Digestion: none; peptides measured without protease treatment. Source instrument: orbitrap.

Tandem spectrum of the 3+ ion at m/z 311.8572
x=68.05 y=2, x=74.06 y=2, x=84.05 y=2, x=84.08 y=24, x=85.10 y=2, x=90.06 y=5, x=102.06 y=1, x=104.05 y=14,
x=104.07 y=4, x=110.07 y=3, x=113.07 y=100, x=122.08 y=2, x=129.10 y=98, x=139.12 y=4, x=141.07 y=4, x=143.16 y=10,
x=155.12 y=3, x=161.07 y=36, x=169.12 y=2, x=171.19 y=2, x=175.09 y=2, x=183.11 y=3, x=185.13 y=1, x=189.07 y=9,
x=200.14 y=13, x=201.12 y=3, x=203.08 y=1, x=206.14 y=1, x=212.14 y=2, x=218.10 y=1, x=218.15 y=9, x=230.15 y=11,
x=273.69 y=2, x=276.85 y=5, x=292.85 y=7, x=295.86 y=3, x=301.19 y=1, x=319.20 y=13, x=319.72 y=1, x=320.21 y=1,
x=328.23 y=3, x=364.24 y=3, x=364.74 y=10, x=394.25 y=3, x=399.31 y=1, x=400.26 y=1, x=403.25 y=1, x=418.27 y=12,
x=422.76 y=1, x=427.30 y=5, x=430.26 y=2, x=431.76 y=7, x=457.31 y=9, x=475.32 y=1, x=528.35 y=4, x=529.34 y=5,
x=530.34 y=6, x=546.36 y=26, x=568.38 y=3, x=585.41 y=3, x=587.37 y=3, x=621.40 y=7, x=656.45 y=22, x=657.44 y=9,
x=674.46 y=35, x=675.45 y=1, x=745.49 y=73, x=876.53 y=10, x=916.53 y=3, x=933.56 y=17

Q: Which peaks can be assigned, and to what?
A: 90.06 y1, 218.15 y2, 319.20 y3, 418.27 y4, 546.36 y5, 273.69 y5^2+, 674.46 y6, 745.49 y7, 876.53 y8, 292.85 y8^3+, 189.07 b2, 422.76 b8^2+, 200.14 y2-H2O, 201.12 y2-NH3, 301.19 y3-H2O, 400.26 y4-H2O, 528.35 y5-H2O, 529.34 y5-NH3, 656.45 y6-H2O, 364.24 y7-H2O^2+, 364.74 y7-NH3^2+, 430.26 y8-NH3^2+, 161.07 a2, 933.56 precursor, 175.09 internal MA-CO, 203.08 internal MA, 212.14 internal TK-H2O, 230.15 internal TK, 328.23 internal AKK, 427.30 internal AKKV, 457.31 internal KKVT, 74.06 immonium T, 84.08 immonium K-NH3, 104.05 immonium M

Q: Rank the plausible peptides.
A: GMAKKVTKA, probability 0.99